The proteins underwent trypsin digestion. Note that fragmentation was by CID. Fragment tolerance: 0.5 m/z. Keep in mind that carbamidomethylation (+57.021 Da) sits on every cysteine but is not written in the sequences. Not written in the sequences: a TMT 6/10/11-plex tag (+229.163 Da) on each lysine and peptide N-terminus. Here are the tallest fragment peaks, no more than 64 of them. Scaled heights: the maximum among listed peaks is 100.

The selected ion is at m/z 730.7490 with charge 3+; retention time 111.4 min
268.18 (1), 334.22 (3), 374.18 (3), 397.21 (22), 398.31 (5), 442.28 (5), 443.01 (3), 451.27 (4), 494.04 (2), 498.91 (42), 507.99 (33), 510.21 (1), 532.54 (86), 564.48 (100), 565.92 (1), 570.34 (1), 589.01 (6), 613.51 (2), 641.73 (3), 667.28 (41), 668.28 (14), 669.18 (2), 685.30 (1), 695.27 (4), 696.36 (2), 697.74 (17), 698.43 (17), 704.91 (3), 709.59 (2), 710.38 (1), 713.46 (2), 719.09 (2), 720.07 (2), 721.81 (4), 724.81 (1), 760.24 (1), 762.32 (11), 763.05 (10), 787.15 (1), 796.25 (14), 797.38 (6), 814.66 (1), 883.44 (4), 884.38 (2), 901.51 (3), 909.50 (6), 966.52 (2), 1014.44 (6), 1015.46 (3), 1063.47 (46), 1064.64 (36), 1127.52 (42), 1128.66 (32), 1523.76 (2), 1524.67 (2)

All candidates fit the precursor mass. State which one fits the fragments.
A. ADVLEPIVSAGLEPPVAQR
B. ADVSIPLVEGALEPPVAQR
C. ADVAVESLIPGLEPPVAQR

(C)

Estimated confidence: very high
Fragment ions:
mz,ion
334.22,y6 2+
374.18,y3
451.27,b7 2+
532.54,y10 2+
564.48,b9 2+
589.01,y11 2+
641.73,b11 2+
667.28,y6
668.28,y6 13C
685.30,b5
697.74,b12 2+
762.32,b13 2+
796.25,y7
797.38,y7 13C
883.44,b7-H2O
884.38,b7-H2O 13C
901.51,b7
909.50,y8
966.52,y9
1014.44,b8
1015.46,b8 13C
1063.47,y10
1064.64,y10 13C
1127.52,b9
1128.66,b9 13C
1523.76,b13
1524.67,b13 13C